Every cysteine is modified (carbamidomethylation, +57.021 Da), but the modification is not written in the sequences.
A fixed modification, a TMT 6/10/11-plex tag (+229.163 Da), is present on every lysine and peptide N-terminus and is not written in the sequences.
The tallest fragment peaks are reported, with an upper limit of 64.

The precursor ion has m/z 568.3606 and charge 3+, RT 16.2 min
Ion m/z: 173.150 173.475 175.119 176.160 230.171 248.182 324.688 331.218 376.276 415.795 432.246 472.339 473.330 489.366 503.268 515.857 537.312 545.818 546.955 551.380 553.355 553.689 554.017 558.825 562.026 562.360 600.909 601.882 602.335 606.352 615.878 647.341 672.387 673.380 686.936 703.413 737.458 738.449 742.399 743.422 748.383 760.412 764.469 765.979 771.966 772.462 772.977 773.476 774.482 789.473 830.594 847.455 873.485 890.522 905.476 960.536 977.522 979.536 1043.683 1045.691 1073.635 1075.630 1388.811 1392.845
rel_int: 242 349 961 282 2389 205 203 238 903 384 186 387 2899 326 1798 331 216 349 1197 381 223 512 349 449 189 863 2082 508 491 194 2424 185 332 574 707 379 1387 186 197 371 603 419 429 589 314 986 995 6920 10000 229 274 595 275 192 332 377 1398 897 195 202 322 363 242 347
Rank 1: TGDVASLKPK
Assignment confidence: 99%
Molecular formula: C68[13C]12H138N15[15N]3O21; Calculated mass: 1702.0598 Da; Error: +0.1 ppm; Explained intensity: 33%; Bond coverage: 8 of 9; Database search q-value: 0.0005; Measured neutral mass: 1702.060 Da; Order not fixed by the main ion series: G2-D3
Labelled peaks:
ion	m/z
y1	376.276
y2	473.330
y3	830.594
y3 2+	415.795
y4 2+	472.339
y5 2+	515.857
y6 2+	551.380
y7 2+	600.909
y9 2+	686.936
b1	331.218
b3	503.268
b4	602.335
b5	673.380
b6	760.412
b7	873.485
b8 2+	615.878
b6-H2O	742.399
precursor-H2O 3+	562.360
cleaved tag	230.171

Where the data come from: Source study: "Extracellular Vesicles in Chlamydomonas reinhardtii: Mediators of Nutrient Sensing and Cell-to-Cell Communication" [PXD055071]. The sample was prepared from Chlamydomonas reinhardtii. Sample conditions: material: extracellular vesicles from culture medium. Proteolysis: trypsin. Spectra were recorded on Orbitrap Fusion using HCD fragmentation.